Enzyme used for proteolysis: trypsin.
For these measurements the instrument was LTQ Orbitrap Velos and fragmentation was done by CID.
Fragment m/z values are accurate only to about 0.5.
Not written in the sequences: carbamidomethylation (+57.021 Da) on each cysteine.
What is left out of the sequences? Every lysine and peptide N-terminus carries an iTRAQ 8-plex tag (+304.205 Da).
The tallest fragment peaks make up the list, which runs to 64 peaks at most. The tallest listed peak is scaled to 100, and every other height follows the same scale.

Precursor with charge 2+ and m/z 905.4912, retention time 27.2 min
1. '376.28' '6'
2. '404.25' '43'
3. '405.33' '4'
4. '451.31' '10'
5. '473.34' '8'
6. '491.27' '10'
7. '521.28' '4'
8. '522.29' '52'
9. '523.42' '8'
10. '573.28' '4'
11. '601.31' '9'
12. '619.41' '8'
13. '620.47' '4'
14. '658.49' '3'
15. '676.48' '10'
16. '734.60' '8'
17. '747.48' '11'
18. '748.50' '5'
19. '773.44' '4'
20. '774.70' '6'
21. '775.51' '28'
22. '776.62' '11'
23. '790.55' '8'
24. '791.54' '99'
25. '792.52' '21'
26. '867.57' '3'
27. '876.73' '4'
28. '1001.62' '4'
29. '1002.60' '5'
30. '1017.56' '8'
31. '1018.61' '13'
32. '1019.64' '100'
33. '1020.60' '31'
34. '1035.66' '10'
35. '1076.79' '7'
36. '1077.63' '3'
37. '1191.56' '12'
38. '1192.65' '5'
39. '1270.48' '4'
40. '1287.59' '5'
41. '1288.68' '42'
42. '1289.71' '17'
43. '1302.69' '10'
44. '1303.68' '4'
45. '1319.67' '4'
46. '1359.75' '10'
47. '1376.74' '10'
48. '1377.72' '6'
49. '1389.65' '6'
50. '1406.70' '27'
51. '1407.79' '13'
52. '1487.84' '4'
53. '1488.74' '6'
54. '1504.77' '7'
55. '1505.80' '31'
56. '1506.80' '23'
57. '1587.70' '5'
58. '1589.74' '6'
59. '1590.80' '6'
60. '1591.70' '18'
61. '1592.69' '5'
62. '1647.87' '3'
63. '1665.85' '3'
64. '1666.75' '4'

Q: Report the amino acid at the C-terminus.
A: Lysine (K).

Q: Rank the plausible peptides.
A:
1. VSQGVEDGPDAK (99%)

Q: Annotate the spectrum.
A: 376.28 (a1), 404.25 (b1), 405.33 (b1 isotope), 451.31 (y1), 473.34 (b2-H2O), 491.27 (b2), 522.29 (y2), 523.42 (y2 isotope), 601.31 (b3-H2O), 619.41 (b3), 658.49 (b4-H2O), 676.48 (b4), 734.60 (y4), 747.48 (a5), 773.44 (y5-H2O), 775.51 (b5), 776.62 (b5 isotope), 791.54 (y5), 792.52 (y5 isotope), 1001.62 (b7-H2O), 1002.60 (b7-NH3), 1017.56 (y7-H2O), 1018.61 (y7-NH3), 1019.64 (b7), 1020.60 (b7 isotope), 1035.66 (y7), 1076.79 (b8), 1077.63 (b8 isotope), 1191.56 (y9), 1192.65 (y9 isotope), 1288.68 (b10), 1289.71 (b10 isotope), 1302.69 (y10-NH3), 1303.68 (y10-NH3 isotope), 1319.67 (y10), 1359.75 (b11), 1389.65 (y11-NH3), 1406.70 (y11), 1407.79 (y11 isotope)

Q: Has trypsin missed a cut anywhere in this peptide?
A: No, none.

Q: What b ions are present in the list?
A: b1, b2, b3, b4, b5, b7, b8, b10 and b11.

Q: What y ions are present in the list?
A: y1, y2, y4, y5, y7, y9, y10 and y11.